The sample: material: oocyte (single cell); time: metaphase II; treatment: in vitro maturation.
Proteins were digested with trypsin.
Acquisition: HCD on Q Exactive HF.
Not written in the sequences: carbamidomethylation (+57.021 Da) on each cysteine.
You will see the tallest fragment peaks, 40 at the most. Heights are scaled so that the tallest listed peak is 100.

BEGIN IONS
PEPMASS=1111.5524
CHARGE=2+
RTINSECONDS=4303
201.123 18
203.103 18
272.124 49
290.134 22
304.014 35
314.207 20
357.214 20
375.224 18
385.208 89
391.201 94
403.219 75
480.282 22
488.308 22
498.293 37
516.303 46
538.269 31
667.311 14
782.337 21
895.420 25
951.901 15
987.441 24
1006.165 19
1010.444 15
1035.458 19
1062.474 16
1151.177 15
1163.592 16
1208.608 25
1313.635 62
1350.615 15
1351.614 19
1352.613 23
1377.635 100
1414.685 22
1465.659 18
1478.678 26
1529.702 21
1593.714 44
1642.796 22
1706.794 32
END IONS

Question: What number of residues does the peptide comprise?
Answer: 20 residues long.

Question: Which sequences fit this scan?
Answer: TTSLILDTPQAADLDEFPM(ox)K 0.99

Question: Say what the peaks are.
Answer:
mz,ion
201.123,SL internal
203.103,b2
272.124,b3-H2O
290.134,b3
314.207,SLI internal
375.224,a4
385.208,b4-H2O
391.201,y3
403.219,b4
488.308,a5
498.293,b5-H2O
516.303,b5
538.269,y4
667.311,y5
782.337,y6
895.420,y7
1010.444,y8
1313.635,y12-CH4SO
1377.635,y12
1414.685,y13-CH4SO
1478.678,y13
1529.702,y14-CH4SO
1593.714,y14
1642.796,y15-CH4SO
1706.794,y15

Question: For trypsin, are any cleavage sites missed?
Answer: Missed cleavages: none.

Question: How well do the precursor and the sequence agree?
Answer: The mass error is +3.5 ppm, as the calculated m/z is 1111.5485.

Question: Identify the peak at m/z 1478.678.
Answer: For m/z 1478.678, the assignment is y13: the last 13 residues (TPQAADLDEFPMK), charge 1+.

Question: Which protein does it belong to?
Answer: Inactive protein-arginine deiminase type-6 (PADI6, Q6TGC4), residues 372 to 391.